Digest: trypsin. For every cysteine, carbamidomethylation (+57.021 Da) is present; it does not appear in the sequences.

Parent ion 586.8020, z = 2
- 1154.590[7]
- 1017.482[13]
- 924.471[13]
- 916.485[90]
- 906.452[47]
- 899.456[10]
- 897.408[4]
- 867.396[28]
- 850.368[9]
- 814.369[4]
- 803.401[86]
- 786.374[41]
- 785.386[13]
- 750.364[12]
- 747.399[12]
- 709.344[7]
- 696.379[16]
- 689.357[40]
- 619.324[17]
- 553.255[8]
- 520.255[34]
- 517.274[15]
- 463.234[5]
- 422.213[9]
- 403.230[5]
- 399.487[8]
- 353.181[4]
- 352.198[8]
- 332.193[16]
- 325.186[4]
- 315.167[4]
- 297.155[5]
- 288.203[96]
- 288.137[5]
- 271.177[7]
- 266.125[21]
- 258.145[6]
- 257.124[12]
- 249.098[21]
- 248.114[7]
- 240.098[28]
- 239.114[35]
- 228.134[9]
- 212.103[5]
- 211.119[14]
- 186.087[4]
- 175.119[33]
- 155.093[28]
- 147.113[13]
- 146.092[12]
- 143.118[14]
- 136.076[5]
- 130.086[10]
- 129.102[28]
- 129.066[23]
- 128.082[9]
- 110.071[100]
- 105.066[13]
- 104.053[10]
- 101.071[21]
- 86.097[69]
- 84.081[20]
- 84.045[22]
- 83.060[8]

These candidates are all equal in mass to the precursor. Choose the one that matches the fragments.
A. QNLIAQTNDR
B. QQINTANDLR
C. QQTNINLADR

B.

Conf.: 0.99
Peak labels:
m/z 288.203: y2
m/z 916.485: y8
m/z 803.401: y7
m/z 86.097: imm(L/I)
m/z 786.374: y7-NH3
m/z 689.357: y6
m/z 239.114: b2-H2O
m/z 175.119: y1
m/z 867.396: b8-H2O
m/z 240.098: b2-NH3
m/z 84.045: imm(Q-NH3)
m/z 101.071: a1
m/z 517.274: y4
m/z 785.386: y7-H2O
m/z 257.124: b2
m/z 899.456: y8-NH3
m/z 228.134: internal-IN
m/z 352.198: b3-H2O
m/z 271.177: y2-NH3
m/z 403.230: y3
m/z 353.181: b3-NH3
m/z 186.087: internal-AN